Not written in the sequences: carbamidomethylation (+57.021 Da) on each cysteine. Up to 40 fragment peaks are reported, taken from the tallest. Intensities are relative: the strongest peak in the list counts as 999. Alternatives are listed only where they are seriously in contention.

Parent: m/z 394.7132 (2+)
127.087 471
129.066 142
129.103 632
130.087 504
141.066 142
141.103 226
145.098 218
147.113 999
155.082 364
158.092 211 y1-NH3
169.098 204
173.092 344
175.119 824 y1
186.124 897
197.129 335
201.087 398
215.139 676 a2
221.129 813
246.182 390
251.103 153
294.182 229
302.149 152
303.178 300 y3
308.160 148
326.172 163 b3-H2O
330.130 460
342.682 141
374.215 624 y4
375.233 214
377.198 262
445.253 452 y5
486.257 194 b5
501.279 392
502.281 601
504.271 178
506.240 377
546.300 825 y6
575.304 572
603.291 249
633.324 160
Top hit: EITAAGAR, 0.90
Mods: none
Elemental formula: C32H57N11O12
Monoisotopic mass: 787.4188 Da
Precursor mass error: -8.8 ppm
Matched intensity: 27%
Bonds covered: 5 of 7
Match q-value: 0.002
Observed mass: 787.412 Da
Order taken from the database: E1-I2, G6-A7

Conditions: The origin of the sample is Moorella thermoacetica ATCC 39073. Proteomics of the Moorella thermoacetica-CdS photosynthetic biohybrid system, aiming to clarify electron transport, CO2 fixation and energy production. Experimental condition: strain: ATCC 39073. Digestion protease: trypsin. Instrument and fragmentation method: Orbitrap Fusion Lumos, HCD.